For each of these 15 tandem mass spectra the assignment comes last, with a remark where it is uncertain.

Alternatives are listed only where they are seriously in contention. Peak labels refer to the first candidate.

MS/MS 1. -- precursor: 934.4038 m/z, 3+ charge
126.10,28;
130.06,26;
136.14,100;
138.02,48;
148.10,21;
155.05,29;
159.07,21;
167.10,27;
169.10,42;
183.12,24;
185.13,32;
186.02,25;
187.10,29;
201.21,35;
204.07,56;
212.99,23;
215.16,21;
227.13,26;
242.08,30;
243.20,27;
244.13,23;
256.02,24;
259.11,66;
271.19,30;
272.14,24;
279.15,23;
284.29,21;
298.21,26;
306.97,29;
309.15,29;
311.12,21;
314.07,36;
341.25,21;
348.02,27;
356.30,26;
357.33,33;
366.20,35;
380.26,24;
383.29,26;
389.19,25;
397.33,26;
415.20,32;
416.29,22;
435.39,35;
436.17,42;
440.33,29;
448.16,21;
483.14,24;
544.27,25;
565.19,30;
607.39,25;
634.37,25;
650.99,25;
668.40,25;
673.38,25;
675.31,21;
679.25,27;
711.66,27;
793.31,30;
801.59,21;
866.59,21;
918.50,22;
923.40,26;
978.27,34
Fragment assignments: -
Hits: none found

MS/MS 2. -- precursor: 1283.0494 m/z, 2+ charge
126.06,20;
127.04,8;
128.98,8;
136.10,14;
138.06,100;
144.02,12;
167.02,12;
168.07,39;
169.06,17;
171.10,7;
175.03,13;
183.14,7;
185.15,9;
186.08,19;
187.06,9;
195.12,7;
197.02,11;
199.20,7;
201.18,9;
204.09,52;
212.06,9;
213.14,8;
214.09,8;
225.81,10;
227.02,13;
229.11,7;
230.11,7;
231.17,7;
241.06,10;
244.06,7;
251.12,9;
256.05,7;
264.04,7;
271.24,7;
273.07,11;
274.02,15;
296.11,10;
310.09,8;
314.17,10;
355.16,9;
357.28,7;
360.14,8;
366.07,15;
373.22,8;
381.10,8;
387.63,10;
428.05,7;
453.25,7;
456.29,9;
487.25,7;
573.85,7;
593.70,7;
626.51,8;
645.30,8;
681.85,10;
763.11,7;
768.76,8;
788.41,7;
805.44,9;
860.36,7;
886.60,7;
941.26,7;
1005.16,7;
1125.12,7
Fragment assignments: -
Hits: none found

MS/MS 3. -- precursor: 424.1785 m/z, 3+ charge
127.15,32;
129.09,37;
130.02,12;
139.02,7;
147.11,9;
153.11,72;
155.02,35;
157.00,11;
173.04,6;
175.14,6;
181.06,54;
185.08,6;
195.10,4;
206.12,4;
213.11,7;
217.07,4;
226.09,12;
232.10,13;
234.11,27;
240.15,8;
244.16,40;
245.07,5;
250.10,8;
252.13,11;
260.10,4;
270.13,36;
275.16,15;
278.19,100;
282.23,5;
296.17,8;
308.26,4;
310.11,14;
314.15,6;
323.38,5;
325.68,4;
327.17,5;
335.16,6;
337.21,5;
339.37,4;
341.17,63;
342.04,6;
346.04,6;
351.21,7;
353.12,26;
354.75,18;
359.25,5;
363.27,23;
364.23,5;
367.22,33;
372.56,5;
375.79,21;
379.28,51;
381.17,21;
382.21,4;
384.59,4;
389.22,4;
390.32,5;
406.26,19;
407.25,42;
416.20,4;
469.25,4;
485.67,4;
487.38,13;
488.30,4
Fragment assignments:
129.09  y1-H2O
147.11  y1
244.16  b2
314.15  y2
341.17  b3
469.25  b4
Hits:
1) KDPKEDEDS[+79.9663]K (confidence 95%)
Cleavages seen: 5 of 9
Stretches of unproven order: K1-D2, E5-D8

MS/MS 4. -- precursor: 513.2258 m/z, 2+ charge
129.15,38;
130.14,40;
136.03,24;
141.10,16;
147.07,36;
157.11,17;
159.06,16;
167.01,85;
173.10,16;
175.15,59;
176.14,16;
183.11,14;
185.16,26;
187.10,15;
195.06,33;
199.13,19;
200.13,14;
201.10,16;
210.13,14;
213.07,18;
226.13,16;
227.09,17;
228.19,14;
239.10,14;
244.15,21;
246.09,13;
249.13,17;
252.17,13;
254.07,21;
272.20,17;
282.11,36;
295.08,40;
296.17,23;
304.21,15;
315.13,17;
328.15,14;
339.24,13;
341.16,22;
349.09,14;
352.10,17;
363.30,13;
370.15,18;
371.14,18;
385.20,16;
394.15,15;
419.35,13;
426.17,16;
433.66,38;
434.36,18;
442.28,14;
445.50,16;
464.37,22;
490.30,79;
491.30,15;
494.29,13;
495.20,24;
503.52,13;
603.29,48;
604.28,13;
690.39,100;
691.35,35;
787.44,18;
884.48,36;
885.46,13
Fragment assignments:
141.10  b2-H3PO4
157.11  y1-H2O
159.06  imm(W)
175.15  y1
239.10  b2
304.21  y2
464.37  precursor-H3PO4++
490.30  y3
491.30  y3 isotope
603.29  y4
604.28  y4 isotope
690.39  y5
691.35  y5 isotope
787.44  y6
Hits:
1) AS[+79.9663]PSIWER (confidence 99%)
Cleavages seen: 6 of 7
Species: Mus musculus
Stretches of unproven order: A1-S2

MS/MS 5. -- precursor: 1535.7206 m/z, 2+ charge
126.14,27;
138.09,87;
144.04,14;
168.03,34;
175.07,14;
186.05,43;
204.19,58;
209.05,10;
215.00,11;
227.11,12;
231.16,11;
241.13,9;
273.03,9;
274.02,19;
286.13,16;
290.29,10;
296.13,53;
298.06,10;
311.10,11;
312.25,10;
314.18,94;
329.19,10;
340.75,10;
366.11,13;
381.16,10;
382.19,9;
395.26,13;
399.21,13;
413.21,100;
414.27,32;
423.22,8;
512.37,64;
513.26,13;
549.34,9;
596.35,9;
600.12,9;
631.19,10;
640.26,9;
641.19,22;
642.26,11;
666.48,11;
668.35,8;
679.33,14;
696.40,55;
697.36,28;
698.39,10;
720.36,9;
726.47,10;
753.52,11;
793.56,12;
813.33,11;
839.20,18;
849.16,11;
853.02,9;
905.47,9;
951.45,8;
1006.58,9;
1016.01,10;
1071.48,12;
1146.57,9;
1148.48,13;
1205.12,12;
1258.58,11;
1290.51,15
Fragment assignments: -
Hits: unidentified

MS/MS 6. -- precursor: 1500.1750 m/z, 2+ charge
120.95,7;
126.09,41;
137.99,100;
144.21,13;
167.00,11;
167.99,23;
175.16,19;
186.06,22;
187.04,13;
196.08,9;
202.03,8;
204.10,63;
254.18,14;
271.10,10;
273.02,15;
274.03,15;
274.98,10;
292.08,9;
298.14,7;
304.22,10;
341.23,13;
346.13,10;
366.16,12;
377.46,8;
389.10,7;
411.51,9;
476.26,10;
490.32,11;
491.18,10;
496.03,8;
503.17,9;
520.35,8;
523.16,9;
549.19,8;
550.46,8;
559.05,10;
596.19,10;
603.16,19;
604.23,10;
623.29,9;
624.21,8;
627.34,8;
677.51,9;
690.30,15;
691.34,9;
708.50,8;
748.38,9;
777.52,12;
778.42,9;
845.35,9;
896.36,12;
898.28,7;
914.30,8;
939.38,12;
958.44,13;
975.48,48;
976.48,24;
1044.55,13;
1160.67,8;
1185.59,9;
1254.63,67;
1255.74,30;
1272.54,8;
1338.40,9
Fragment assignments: -
Hits: not identified

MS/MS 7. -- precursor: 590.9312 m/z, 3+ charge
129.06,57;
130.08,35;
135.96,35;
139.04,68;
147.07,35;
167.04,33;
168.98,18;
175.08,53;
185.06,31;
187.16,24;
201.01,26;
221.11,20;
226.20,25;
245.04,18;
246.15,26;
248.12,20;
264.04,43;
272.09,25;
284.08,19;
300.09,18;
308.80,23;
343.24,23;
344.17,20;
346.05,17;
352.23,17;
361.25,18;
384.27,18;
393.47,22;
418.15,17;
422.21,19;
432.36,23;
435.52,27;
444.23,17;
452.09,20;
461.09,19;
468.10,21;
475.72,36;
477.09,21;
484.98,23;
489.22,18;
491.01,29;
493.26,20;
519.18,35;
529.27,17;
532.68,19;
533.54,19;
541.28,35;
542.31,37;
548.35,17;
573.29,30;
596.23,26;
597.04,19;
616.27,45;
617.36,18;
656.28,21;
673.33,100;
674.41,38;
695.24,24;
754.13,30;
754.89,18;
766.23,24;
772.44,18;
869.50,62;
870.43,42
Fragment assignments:
167.04  b2-H2O
175.08  y1
185.06  b2
272.09  y2-H2O
308.80  y5++ or b7-H2O++
352.23  b8-H2O++
361.25  b8++
418.15  y3
422.21  b5-H2O
435.52  y8++
519.18  y4
616.27  y5
617.36  y5 isotope
656.28  y6-NH3
673.33  y6
674.41  y6 isotope
772.44  y7
869.50  y8
870.43  y8 isotope
Hits:
1) SPPASGHST[+79.9663]PVGPTQDR (confidence 60%)
2) SPPASGHS[+79.9663]TPVGPTQDR (confidence 20%)
3) S[+79.9663]PPASGHSTPVGPTQDR (confidence 5%)
4) SPPAS[+79.9663]GHSTPVGPTQDR (confidence 5%)
Species: Mus musculus

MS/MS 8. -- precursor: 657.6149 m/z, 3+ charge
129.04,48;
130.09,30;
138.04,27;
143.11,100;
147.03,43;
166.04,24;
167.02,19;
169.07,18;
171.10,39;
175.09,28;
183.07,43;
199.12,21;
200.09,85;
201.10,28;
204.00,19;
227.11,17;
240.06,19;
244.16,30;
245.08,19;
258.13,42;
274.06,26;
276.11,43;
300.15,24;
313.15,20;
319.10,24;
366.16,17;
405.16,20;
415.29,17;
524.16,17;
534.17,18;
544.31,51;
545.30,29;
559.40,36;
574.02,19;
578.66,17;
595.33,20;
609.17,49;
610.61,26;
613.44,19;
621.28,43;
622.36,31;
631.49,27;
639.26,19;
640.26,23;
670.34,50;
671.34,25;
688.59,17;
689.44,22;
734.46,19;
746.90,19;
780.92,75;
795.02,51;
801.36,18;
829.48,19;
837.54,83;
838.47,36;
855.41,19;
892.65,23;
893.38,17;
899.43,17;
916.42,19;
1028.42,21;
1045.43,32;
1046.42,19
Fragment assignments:
129.04  y1-H2O
147.03  y1
200.09  b2
276.11  y2
313.15  b3
405.16  y3
534.17  y4
574.02  y9++
595.33  b5
621.28  y5
631.49  y10++
670.34  b12-H3PO4++
734.46  y6
780.92  y13-H3PO4++
837.54  y14-H3PO4++
Hits:
1) AQIS[+79.9663]DDDRQQLSEEEK (confidence 99%)
Cleavages seen: 11 of 15
Species: Mus musculus
Stretches of unproven order: A1-Q2, S4-D5, R8-Q10

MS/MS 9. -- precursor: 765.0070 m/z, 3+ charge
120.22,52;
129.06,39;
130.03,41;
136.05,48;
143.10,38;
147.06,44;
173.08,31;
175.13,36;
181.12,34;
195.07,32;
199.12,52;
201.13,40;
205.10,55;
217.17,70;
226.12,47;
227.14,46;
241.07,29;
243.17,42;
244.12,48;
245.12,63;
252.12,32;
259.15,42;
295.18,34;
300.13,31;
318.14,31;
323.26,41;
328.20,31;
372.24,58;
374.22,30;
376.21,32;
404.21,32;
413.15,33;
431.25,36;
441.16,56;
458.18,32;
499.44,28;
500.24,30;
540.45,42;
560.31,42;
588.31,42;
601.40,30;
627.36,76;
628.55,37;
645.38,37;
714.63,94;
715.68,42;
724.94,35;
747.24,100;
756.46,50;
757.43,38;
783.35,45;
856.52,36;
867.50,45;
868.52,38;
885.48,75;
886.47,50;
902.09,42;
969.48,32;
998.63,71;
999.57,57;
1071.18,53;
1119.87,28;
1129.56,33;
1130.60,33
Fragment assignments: -
Hits: not identified

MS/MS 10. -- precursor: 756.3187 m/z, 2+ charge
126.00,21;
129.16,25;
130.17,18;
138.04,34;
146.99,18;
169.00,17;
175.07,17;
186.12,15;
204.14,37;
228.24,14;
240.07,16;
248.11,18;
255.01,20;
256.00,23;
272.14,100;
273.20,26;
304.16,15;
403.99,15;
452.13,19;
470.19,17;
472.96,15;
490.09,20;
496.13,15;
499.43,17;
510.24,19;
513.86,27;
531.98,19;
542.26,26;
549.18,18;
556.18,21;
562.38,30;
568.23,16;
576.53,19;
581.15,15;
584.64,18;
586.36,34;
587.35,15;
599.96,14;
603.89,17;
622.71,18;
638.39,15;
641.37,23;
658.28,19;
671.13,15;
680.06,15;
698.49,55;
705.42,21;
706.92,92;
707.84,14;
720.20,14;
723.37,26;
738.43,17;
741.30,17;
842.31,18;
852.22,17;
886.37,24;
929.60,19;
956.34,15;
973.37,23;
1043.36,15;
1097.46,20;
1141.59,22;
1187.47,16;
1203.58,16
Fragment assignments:
129.16  b2
175.07  y1
186.12  b3
272.14  y2
510.24  b7-H2O
586.36  y6-H3PO4
587.35  y6-H3PO4 isotope
706.92  precursor-H3PO4++
723.37  y7-H3PO4
886.37  y8-H3PO4
973.37  y9-H3PO4
1141.59  y11-H3PO4
Hits:
1) AGGSPASYHGSTS[+79.9663]PR (confidence 70%)
2) AGGSPAS[+79.9663]YHGSTSPR (confidence 15%)
3) AGGSPASYHGS[+79.9663]TSPR (confidence 5%)
Species: Mus musculus

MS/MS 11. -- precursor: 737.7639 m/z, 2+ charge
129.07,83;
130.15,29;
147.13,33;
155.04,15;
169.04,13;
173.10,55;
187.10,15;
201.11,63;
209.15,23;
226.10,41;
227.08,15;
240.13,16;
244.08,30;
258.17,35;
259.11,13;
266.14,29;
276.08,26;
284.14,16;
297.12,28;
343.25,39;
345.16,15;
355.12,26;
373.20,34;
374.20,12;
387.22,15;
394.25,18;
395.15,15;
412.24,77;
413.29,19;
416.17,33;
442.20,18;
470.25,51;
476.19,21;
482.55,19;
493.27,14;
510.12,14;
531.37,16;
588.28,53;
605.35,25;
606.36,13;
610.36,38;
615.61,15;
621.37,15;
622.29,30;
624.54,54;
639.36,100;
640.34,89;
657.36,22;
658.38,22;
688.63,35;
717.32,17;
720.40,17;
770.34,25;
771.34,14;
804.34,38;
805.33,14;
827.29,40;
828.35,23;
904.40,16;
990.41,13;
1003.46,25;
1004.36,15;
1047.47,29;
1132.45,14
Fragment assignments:
129.07  y1-H2O
147.13  y1
173.10  a2
201.11  b2
276.08  y2
345.16  y3-H3PO4
387.22  b4
416.17  y4-H3PO4
531.37  y5-H3PO4
588.28  y6-H3PO4
688.63  precursor-H3PO4++
717.32  y7-H3PO4
804.34  y8-H3PO4
805.33  y8-H3PO4 isotope
990.41  y10-H3PO4
1047.47  y11-H3PO4
Hits:
1) AEEGGESEGDAS[+79.9663]EK (confidence 95%)
Cleavages seen: 4 of 13
Species: Mus musculus
Stretches of unproven order: A1-E2, E3-G4, G5-S12

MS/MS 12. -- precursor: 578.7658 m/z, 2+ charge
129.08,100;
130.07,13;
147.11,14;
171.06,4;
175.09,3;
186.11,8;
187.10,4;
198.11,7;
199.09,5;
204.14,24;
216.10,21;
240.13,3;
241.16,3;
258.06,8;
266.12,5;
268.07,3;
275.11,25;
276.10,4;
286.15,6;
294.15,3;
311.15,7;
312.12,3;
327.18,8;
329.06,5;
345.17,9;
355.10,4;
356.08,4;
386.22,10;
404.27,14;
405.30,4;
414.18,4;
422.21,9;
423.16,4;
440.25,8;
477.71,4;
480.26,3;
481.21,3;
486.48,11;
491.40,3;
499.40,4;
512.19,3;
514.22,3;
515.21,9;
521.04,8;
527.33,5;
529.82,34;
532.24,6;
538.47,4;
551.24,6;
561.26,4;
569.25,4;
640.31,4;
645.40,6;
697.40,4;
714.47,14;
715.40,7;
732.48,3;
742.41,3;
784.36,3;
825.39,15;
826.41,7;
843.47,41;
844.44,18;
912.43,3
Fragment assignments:
129.08  y1-H2O
147.11  y1
186.11  y2-H2O
198.11  b2-H2O
204.14  y2
216.10  b2
275.11  y3
327.18  b3-H2O
345.17  b3
386.22  y4-H2O
404.27  y4
405.30  y4 isotope
414.18  b4-H3PO4
422.21  y8-H3PO4++
486.48  y9-H3PO4++
512.19  b4
514.22  y5-H2O
515.21  y5-NH3
527.33  b5-H3PO4
529.82  precursor-H3PO4++
532.24  y5
645.40  y6
714.47  y7-H3PO4
715.40  y7-H3PO4 isotope
784.36  b7-H3PO4
843.47  y8-H3PO4
844.44  y8-H3PO4 isotope
912.43  b9-H3PO4
Hits:
1) SKES[+79.9663]LQEAGK (confidence 90%)
Cleavages seen: 8 of 9
Stretches of unproven order: S1-K2

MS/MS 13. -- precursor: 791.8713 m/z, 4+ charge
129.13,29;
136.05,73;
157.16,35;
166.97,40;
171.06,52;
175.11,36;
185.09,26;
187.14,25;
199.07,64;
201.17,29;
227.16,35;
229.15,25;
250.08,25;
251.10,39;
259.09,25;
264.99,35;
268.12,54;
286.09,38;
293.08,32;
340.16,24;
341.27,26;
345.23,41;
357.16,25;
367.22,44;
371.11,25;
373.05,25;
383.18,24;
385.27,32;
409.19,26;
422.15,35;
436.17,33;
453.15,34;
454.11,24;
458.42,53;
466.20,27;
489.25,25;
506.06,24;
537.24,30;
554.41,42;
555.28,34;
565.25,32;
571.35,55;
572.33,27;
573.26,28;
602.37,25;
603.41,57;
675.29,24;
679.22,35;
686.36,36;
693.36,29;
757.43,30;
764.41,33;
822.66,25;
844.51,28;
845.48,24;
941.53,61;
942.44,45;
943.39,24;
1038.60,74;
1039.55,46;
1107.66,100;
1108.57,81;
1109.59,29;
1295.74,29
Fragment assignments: -
Hits: none found

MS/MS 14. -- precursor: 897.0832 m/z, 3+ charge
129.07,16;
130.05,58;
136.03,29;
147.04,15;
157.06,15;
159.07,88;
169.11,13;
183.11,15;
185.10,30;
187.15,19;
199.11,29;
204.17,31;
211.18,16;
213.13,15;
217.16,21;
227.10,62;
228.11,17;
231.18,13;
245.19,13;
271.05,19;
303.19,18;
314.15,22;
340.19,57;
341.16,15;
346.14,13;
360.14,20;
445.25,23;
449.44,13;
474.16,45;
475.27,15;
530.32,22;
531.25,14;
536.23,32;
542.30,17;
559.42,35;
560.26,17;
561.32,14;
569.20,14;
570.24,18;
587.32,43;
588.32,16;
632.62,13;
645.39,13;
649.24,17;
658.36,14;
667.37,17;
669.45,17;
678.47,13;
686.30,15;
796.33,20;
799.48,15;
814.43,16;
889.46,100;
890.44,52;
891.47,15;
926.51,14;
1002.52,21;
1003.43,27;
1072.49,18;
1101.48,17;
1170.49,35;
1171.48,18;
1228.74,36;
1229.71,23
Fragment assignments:
129.07  a1 or y1-H2O
130.05  y1-NH3
136.03  b2++
147.04  y1
159.07  imm(W)
199.11  b4-H3PO4++
204.17  y2
271.05  b2
303.19  y3
340.19  b3-H3PO4
445.25  y8++
474.16  b9-H3PO4++
530.32  y5
569.20  b6-H3PO4
645.39  y6
649.24  b6-H2O
658.36  y12++
667.37  b6
796.33  b7-H2O
814.43  b7 or y15-H2O++
889.46  y8
890.44  y8 isotope
1002.52  y9
1003.43  b10-H3PO4
1101.48  b10
1170.49  b11-H2O
1228.74  y11
1229.71  y11 isotope
Hits:
1) RNS[+79.9663]GATFTEGSWSPELPFDNIVGK (confidence 85%)
2) RNSGATFT[+79.9663]EGSWSPELPFDNIVGK (confidence 10%)
Cleavages seen: 12 of 23
Species: Mus musculus
Stretches of unproven order: R1-N2, S3-T6, F7-G10, S11-W12, P14-E15, P17-F18, N20-I21

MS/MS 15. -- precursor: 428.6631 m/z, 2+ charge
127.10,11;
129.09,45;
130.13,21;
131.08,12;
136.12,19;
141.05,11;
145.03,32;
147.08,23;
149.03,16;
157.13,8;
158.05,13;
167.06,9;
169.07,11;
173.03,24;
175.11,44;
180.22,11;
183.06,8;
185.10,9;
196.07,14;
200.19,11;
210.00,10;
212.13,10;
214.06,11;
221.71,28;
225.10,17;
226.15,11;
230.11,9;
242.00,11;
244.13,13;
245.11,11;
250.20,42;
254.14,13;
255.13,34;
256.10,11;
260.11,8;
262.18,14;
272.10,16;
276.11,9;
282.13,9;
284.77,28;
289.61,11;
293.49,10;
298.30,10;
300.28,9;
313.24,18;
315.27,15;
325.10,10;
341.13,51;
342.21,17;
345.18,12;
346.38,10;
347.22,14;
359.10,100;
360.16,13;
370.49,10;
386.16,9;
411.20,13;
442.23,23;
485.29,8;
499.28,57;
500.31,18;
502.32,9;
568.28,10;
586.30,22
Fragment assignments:
145.03  a2
157.13  y1-H2O
173.03  b2
175.11  y1
242.00  b3-H2O
250.20  y5-H3PO4++
260.11  b3
262.18  y2
359.10  y3
360.16  y3 isotope
442.23  y4-H3PO4
499.28  y5-H3PO4
500.31  y5-H3PO4 isotope
586.30  y6-H3PO4
Hits:
1) DGSGT[+79.9663]PSR (confidence 98%)
Cleavages seen: 5 of 7
Species: Mus musculus
Stretches of unproven order: D1-G2, G4-T5

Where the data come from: Sample origin: Mus musculus. For these measurements the instrument was Orbitrap Fusion Lumos. Fragment masses are of low resolution, good to about 0.5 m/z.